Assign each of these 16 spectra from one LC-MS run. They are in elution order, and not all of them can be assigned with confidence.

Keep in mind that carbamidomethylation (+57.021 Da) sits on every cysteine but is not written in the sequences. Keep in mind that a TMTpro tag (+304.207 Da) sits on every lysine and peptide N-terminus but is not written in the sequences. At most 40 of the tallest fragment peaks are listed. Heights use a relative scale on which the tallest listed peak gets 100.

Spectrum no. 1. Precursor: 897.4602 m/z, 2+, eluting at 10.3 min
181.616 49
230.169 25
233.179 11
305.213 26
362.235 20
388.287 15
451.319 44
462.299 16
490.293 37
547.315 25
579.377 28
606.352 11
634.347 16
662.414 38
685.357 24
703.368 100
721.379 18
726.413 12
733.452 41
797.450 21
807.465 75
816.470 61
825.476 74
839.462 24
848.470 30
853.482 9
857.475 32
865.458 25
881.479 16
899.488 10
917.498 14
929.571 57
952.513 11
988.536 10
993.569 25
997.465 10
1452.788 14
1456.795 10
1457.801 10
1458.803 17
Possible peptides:
#1 GQGSS[+79.9663]PVAM[+15.9949]QK, probability 0.99
PTMs: phosphorylation on S5 and oxidation on M9 | Error: +1.0 ppm | From protein: Vinculin (VCL, P18206)
What each peak is:
mz,ion
305.213,intact tag
362.235,b1+
451.319,y1+
462.299,a2+
490.293,b2+
547.315,b3+
579.377,y2+
606.352,a4+
634.347,b4+
662.414,y3-CH4SO+
703.368,b5-H3PO4+
726.413,y3+
733.452,y4-CH4SO+
797.450,y4+
848.470,parent-H3PO4++
865.458,parent-CH4SO++
899.488,b7-H3PO4+
929.571,y6-CH4SO+
993.569,y6+
997.465,b7+

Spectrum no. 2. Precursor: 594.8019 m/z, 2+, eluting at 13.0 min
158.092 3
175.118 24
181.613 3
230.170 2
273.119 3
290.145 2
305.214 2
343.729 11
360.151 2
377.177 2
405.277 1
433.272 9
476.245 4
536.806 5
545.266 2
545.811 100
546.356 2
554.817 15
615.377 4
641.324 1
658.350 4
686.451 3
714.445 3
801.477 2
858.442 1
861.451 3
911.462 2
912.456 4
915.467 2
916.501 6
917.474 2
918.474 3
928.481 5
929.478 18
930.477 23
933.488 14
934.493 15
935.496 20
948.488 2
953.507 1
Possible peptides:
#1 QLS[+79.9663]VSDR, probability 0.98
PTMs: phosphorylation on S3 | Error: +1.7 ppm | From protein: Ubiquitin carboxyl-terminal hydrolase 24 (USP24, Q9UPU5)
What each peak is:
mz,ion
158.092,y1-NH3+
175.118,y1+
273.119,y2-NH3+
290.145,y2+
305.214,intact tag
360.151,y3-NH3+
377.177,y3+
405.277,a1+
433.272,b1+
476.245,y4+
545.266,y5-H3PO4+
545.811,parent-H3PO4++
546.356,b2+
615.377,b3-H3PO4+
658.350,y6-H3PO4+
714.445,b4-H3PO4+
801.477,b5-H3PO4+
916.501,b6-H3PO4+

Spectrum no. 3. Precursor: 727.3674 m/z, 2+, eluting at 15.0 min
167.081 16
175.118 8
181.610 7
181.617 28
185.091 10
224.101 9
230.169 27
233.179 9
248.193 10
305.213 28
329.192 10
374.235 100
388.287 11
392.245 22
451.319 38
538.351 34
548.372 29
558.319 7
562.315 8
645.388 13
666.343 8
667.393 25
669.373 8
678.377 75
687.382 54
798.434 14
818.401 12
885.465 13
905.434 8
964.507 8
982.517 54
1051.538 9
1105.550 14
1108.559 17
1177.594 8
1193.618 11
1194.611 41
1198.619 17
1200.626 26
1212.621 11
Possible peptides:
#1 S[+79.9663]PSMESK, probability 0.99
PTMs: phosphorylation on S1 | Error: +1.5 ppm | From protein: Kinetochore-associated protein 1 (KNTC1, P50748)
What each peak is:
mz,ion
305.213,intact tag
451.319,y1+
538.351,y2+
558.319,b3-H3PO4+
667.393,y3+
678.377,parent-H3PO4++
798.434,y4+
818.401,b5-H3PO4+
885.465,y5+
905.434,b6-H3PO4+
964.507,y6-H2O+
982.517,y6+

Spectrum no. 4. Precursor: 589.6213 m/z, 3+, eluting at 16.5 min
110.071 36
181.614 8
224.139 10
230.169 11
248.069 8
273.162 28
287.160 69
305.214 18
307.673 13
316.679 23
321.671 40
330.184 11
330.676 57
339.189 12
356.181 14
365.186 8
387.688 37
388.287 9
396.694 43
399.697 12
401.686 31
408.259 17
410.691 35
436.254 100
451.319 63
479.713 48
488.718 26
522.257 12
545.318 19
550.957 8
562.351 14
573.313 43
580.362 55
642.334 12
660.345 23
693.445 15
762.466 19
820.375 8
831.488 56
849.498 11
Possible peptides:
#1 MHSCSS[+79.9663]LEK, probability 0.90
#2 MHSCS[+79.9663]SLEK, probability 0.10
The fragments leave the site open.
PTMs: phosphorylation on S6 | Error: +1.8 ppm | From protein: Dystonin (DST, Q03001)
What each peak is (first sequence):
mz,ion
110.071,Imm-H
248.069,internal SC
287.160,b2++
305.214,intact tag
321.671,b3-H2O++
330.676,b3++
401.686,b4-H2O++
408.259,a1+
410.691,b4++
436.254,b1+
451.319,y1+
488.718,b6-H3PO4++
545.318,a2+
562.351,y2-H2O+
573.313,b2+
580.362,y2+
642.334,b3-H2O+
660.345,b3+
693.445,y3+
762.466,y4-H3PO4+
820.375,b4+
849.498,y5-H3PO4+

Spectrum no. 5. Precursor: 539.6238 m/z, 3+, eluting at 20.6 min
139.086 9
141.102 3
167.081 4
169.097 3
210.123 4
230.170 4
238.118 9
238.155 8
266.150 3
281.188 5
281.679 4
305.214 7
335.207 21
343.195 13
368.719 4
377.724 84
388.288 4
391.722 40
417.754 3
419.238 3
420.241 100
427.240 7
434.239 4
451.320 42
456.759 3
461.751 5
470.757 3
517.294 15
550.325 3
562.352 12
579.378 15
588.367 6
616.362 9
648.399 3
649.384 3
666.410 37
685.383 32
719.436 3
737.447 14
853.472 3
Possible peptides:
#1 DPVS[+79.9663]PASQK, probability 0.99
PTMs: phosphorylation on S4 | Error: +1.7 ppm | From protein: TP53-binding protein 1 (TP53BP1, Q12888)
What each peak is:
mz,ion
141.102,internal PA-CO
169.097,internal PA
281.679,y2-NH3++
305.214,intact tag
417.754,y5++
420.241,b1+
451.320,y1+
517.294,b2+
550.325,y8-H3PO4++
562.352,y2-NH3+
579.378,y2+
588.367,a3+
616.362,b3+
648.399,y3-H2O+
649.384,y3-NH3+
666.410,y3+
685.383,b4-H3PO4+
719.436,y4-H2O+
737.447,y4+
853.472,b6-H3PO4+

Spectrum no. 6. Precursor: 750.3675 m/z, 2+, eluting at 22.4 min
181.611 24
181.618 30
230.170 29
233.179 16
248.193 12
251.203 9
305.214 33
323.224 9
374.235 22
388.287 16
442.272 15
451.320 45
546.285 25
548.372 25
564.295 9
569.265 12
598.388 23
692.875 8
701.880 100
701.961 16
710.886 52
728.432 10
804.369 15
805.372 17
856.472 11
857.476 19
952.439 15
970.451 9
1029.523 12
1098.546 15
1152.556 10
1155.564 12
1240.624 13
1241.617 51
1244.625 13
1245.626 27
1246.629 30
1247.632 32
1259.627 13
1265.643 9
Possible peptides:
#1 S[+79.9663]GDEEFK, probability 0.90
PTMs: phosphorylation on S1 | Error: +0.2 ppm | From protein: A-kinase anchor protein 8 (AKAP8, O43823)
What each peak is:
mz,ion
305.214,intact tag
451.320,y1+
546.285,b3-H3PO4+
598.388,y2+
804.369,b5-H3PO4+
856.472,y4+

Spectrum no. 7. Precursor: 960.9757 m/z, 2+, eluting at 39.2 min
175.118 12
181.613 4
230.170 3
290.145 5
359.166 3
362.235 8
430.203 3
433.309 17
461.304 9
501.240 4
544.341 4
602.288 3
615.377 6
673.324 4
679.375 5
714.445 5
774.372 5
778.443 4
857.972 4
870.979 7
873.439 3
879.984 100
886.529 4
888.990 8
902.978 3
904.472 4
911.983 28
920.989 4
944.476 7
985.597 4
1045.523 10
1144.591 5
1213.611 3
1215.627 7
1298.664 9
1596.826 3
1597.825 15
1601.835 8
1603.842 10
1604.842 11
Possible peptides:
#1 GVM[+15.9949]AVTAVTATAAS[+79.9663]DR, probability 0.99
PTMs: oxidation on M3 and phosphorylation on S14 | Error: +1.0 ppm | From protein: Hepatoma-derived growth factor-related protein 2 (HDGFL2, Q7Z4V5)
What each peak is:
mz,ion
175.118,y1+
290.145,y2+
359.166,y3-H3PO4+
362.235,b1+
430.203,y4-H3PO4+
433.309,a2+
461.304,b2+
501.240,y5-H3PO4+
544.341,b3-CH4SO+
602.288,y6-H3PO4+
615.377,b4-CH4SO+
673.324,y7-H3PO4+
679.375,b4+
714.445,b5-CH4SO+
774.372,y8-H3PO4+
778.443,b5+
873.439,y9-H3PO4+
886.529,b7-CH4SO+
911.983,parent-H3PO4++
944.476,y10-H3PO4+
985.597,b8-CH4SO+
1045.523,y11-H3PO4+
1144.591,y12-H3PO4+
1215.627,y13-H3PO4+

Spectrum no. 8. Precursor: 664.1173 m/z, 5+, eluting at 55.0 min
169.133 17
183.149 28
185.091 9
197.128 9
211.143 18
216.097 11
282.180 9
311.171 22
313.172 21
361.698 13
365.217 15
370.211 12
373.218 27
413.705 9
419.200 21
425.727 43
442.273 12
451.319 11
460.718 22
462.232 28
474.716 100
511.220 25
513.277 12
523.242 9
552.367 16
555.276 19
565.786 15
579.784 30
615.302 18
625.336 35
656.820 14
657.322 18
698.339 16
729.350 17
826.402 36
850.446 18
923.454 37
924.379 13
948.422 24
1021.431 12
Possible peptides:
#1 HGGS[+79.9663]PQPLATTPLSQEPVNPPSEAS[+79.9663]PTR, probability 0.85
PTMs: phosphorylation on S4 and phosphorylation on S25 | Error: +0.1 ppm | From protein: Serine/arginine repetitive matrix protein 2 (SRRM2, Q9UQ35)
What each peak is:
mz,ion
169.133,internal PV-CO
183.149,internal PL-CO
185.091,internal PS
197.128,internal PV
211.143,internal PL
216.097,internal SQ
282.180,internal PLA
311.171,internal PVN
313.172,b4-H3PO4++
361.698,b5-H3PO4++
373.218,y3+
413.705,y8-H3PO4++
425.727,b6-H3PO4++
442.273,b1+
462.232,y9-H3PO4++
474.716,b6++
511.220,y9++
513.277,y5-H3PO4+
523.242,b7++
555.276,internal PLSQE
579.784,b8++
615.302,b9++
625.336,b4-H3PO4+
656.820,b10-H2O++
657.322,b10-H2O++ isotope
729.350,y7-H3PO4+
826.402,y8-H3PO4+
850.446,b6-H3PO4+
923.454,y9-H3PO4+
924.379,y8+
948.422,b6+
1021.431,y9+

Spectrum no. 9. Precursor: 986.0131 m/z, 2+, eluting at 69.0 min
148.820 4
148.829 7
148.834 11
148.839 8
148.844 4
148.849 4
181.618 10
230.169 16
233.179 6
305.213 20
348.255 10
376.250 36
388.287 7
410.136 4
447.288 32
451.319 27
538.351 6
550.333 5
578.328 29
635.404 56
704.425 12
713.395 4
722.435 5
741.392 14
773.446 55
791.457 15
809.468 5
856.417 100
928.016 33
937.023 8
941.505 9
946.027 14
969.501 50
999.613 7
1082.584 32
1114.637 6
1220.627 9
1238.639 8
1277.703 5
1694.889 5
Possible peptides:
#1 AAMYDIIS[+79.9663]SPSK, probability 0.70
#2 AAMYDIISS[+79.9663]PSK, probability 0.30
The fragments leave the site open.
From protein: Nipped-B-like protein (NIPBL, Q6KC79)
What each peak is (first sequence):
mz,ion
305.213,intact tag
348.255,a1+
376.250,b1+
410.136,internal MYD
447.288,b2+
451.319,y1+
538.351,y2+
550.333,a3+
578.328,b3+
635.404,y3+
704.425,y4-H2O+
713.395,a4+
722.435,y4+
741.392,b4+
791.457,y5-H3PO4+
856.417,b5+
937.023,parent-H3PO4++
941.505,a6+
969.501,b6+
1082.584,b7+
1238.639,b9-H3PO4+

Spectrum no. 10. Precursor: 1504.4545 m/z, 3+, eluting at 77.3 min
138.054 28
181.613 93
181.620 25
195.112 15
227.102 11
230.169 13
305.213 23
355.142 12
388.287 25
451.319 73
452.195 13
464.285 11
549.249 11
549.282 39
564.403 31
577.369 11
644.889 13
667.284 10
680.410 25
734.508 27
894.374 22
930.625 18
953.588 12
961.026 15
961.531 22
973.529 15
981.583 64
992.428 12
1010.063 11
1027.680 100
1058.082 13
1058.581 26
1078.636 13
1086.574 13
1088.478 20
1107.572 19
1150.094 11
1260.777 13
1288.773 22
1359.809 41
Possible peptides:
#1 EDKPPLAPSGGTEGPEQPPPPCPSQTGS[+79.9663]PPVGLIK, probability 0.75
#2 EDKPPLAPSGGTEGPEQPPPPCPSQT[+79.9663]GSPPVGLIK, probability 0.10
#3 EDKPPLAPSGGTEGPEQPPPPCPS[+79.9663]QTGSPPVGLIK, probability 0.05
The fragments leave the site open.
From protein: Ataxin-2-like protein (ATXN2L, Q8WWM7)
What each peak is (first sequence):
mz,ion
195.112,internal PP
227.102,internal PE
305.213,intact tag
355.142,internal PPC
451.319,y1+
452.195,internal PPPC
464.285,internal PPVGL
549.249,internal PPPPC
549.282,b2+
564.403,y2+
577.369,y9-H3PO4++
644.889,b6++
667.284,internal PPCPSQ
680.410,b7++
734.508,y4+
930.625,y6+
953.588,a3+
961.026,y16-H3PO4++
961.531,y16-H3PO4++ isotope
981.583,b3+
1027.680,y7+
1058.082,y18-H3PO4++
1058.581,y18-H3PO4++ isotope
1078.636,b4+
1150.094,b17++
1260.777,a6+
1288.773,b6+
1359.809,b7+

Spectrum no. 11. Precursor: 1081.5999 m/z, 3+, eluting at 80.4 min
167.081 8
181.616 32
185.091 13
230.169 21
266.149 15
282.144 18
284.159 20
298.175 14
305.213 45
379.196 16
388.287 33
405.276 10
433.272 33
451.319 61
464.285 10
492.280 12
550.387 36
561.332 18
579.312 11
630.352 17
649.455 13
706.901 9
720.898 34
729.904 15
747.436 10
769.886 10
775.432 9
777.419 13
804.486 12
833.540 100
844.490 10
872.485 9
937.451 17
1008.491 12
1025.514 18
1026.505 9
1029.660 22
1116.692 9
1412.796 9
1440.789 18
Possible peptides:
#1 QQS[+79.9663]FCAKPPPSPLSPVPSVVK, probability 0.99
PTMs: phosphorylation on S3 | Error: +0.7 ppm | From protein: Ras-associated and pleckstrin homology domains-containing protein 1 (RAPH1, Q70E73)
What each peak is:
mz,ion
167.081,internal PS-H2O
185.091,internal PS
266.149,internal SPV-H2O
282.144,internal PPS
284.159,internal SPV
298.175,internal SPL
305.213,intact tag
379.196,internal PPPS
405.276,a1+
433.272,b1+
451.319,y1+
492.280,internal PPSPL
550.387,y2+
561.332,b2+
579.312,internal PPSPLS
630.352,b3-H3PO4+
649.455,y3+
720.898,b7-H3PO4++
769.886,b7++
777.419,b4-H3PO4+
804.486,y13++
833.540,y5+
937.451,b5-H3PO4+
1008.491,b6-H3PO4+
1029.660,y7+
1116.692,y8+
1440.789,b7-H3PO4+

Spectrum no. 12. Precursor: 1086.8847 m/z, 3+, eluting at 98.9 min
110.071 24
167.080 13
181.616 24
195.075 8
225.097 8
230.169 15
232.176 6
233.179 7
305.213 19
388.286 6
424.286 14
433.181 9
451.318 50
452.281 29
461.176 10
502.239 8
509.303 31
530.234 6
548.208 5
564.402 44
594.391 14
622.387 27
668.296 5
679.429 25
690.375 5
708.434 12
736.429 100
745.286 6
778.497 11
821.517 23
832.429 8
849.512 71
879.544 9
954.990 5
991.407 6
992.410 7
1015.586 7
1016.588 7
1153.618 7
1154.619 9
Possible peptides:
#1 FGINIPS[+79.9663]PEHSNTIDVCNTVDIK, probability 0.75
#2 FGINIPSPEHS[+79.9663]NTIDVCNTVDIK, probability 0.15
#3 FGINIPSPEHSNT[+79.9663]IDVCNTVDIK, probability 0.05
The fragments leave the site open.
From protein: E3 ubiquitin-protein ligase MSL2 (MSL2, Q9HCI7)
What each peak is (first sequence):
mz,ion
110.071,Imm-H
225.097,internal HS
305.213,intact tag
424.286,a1+
451.318,y1+
452.281,b1+
509.303,b2+
564.402,y2+
594.391,a3+
622.387,b3+
679.429,y3+
708.434,a4+
736.429,b4+
778.497,y4+
821.517,a5+
849.512,b5+
879.544,y5+
954.990,b15-H3PO4++
1015.586,b7-H3PO4+
1016.588,b7-H3PO4+ isotope
1153.618,y7+
1154.619,y7+ isotope

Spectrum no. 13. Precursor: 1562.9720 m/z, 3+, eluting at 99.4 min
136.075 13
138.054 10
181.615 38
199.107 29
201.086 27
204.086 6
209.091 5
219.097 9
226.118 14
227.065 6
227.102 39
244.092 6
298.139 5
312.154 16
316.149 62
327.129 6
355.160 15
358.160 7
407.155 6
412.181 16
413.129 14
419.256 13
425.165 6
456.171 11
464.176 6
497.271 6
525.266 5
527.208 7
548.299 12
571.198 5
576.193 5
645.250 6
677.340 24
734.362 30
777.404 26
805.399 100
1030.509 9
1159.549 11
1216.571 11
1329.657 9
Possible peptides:
#1 NEEGAPQEGILEDM[+15.9949]PVDPDNEAYEMPS[+79.9663]EEGYQDYEPEA, probability 0.50
#2 NEEGAPQEGILEDM[+15.9949]PVDPDNEAYEMPSEEGYQDY[+79.9663]EPEA, probability 0.10
#3 NEEGAPQEGILEDM[+15.9949]PVDPDNEAY[+79.9663]EMPSEEGYQDYEPEA, probability 0.10
#4 NEEGAPQEGILEDM[+15.9949]PVDPDNEAYEMPSEEGY[+79.9663]QDYEPEA, probability 0.10
The fragments leave the site open.
What each peak is (first sequence):
mz,ion
136.075,Imm-Y
199.107,internal EP-CO
201.086,y2-H2O+
209.091,internal EP-H2O
219.097,y2+
226.118,internal PQ
227.102,internal EP
244.092,internal NE
298.139,y3-H2O+
312.154,internal PVD
316.149,y3+
327.129,internal PDN
355.160,internal PQE
358.160,internal LED
407.155,internal YQD
412.181,internal PQEG
419.256,b1+
456.171,internal PDNE
464.176,internal GYQD
525.266,internal PQEGI
527.208,internal PDNEA
548.299,b2+
677.340,b3+
734.362,b4+
777.404,a5+
805.399,b5+
1030.509,b7+
1159.549,b8+
1216.571,b9+
1329.657,b10+

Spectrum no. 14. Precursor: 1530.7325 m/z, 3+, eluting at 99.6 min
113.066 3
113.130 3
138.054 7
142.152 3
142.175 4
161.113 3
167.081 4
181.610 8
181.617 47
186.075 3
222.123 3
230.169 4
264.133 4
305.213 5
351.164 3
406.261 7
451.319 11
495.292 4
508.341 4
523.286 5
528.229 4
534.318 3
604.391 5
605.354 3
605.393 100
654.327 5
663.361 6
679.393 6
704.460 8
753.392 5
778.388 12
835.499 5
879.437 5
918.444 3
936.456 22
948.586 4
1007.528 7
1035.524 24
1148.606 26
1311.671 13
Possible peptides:
#1 TAGEDTGVIYPSVEDSQEVCTTSFSTS[+79.9663]PPSQLMVPGK, probability 0.40
#2 TAGEDTGVIYPSVEDSQEVCTTSFS[+79.9663]TSPPSQLMVPGK, probability 0.10
#3 TAGEDTGVIYPSVEDSQEVCTTS[+79.9663]FSTSPPSQLMVPGK, probability 0.10
#4 TAGEDTGVIYPSVEDS[+79.9663]QEVCTTSFSTSPPSQLMVPGK, probability 0.05
The fragments leave the site open.
What each peak is (first sequence):
mz,ion
305.213,intact tag
406.261,b1+
451.319,y1+
508.341,y2+
523.286,internal PPSQL
528.229,internal PSVED
534.318,b3+
605.393,y3+
654.327,internal PPSQLM
663.361,b4+
679.393,y10++
704.460,y4+
778.388,b5+
835.499,y5+
879.437,b6+
918.444,b7-H2O+
936.456,b7+
948.586,y6+
1007.528,a8+
1035.524,b8+
1148.606,b9+
1311.671,b10+

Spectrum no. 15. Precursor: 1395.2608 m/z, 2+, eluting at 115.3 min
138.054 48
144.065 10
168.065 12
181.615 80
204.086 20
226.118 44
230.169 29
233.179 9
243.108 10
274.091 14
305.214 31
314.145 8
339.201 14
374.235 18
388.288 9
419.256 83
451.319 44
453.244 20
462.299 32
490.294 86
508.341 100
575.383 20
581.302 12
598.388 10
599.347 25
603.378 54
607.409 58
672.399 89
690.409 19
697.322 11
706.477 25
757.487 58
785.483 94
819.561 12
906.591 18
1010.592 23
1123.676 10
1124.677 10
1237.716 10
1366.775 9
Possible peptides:
#1 NAIS[+79.9663]LPQLNQAAYDSLVVGK, probability 0.95
PTMs: phosphorylation on S4 | Error: +1.8 ppm | From protein: Cdc42 effector protein 1 (CDC42EP1, Q00587)
What each peak is:
mz,ion
226.118,internal PQ
243.108,internal NQ
305.214,intact tag
314.145,internal NQA
339.201,internal LPQ
419.256,b1+
451.319,y1+
453.244,internal PQLN
462.299,a2+
490.294,b2+
508.341,y2+
575.383,a3+
581.302,internal PQLNQ
603.378,b3+
607.409,y3+
672.399,b4-H3PO4+
706.477,y4+
785.483,b5-H3PO4+
819.561,y5+
906.591,y6+
1123.676,b8-H3PO4+
1124.677,b8-H3PO4+ isotope
1237.716,b9-H3PO4+

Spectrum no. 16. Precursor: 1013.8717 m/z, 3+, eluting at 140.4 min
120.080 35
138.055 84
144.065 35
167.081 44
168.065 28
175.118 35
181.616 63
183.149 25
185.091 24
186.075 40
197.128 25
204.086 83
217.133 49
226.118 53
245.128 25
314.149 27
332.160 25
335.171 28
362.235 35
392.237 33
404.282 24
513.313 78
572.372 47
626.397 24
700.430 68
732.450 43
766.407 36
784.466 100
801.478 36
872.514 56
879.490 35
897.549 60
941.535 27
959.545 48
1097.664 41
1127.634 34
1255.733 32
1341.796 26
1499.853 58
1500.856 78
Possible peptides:
#1 GPLQTASVS[+79.9663]PSMPFSASLLGTLPIGAR, probability 0.95
PTMs: phosphorylation on S9 | Error: +3.2 ppm | From protein: Zinc finger CCCH domain-containing protein 7A (ZC3H7A, Q8IWR0)
What each peak is:
mz,ion
120.080,Imm-F
167.081,internal PS-H2O
175.118,y1+
185.091,internal PS
217.133,internal PF-CO
245.128,internal PF
314.149,internal PFS-H2O
332.160,internal PFS
362.235,b1+
513.313,y5+
572.372,b3+
626.397,y6+
700.430,b4+
784.466,y8+
801.478,b5+
872.514,b6+
897.549,y9+
941.535,b7-H2O+
959.545,b7+
1097.664,y11+
1127.634,b9-H3PO4+
1255.733,y13+
1499.853,y15+
1500.856,y15+ isotope

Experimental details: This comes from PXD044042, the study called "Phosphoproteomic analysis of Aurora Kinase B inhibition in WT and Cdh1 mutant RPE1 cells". In terms of species, the sample is from Homo sapiens. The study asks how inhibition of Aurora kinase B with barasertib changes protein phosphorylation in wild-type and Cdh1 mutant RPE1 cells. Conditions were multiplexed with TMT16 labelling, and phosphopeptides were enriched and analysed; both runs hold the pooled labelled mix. Digested with trypsin. The instrument was Orbitrap Eclipse, and the fragmentation method was HCD.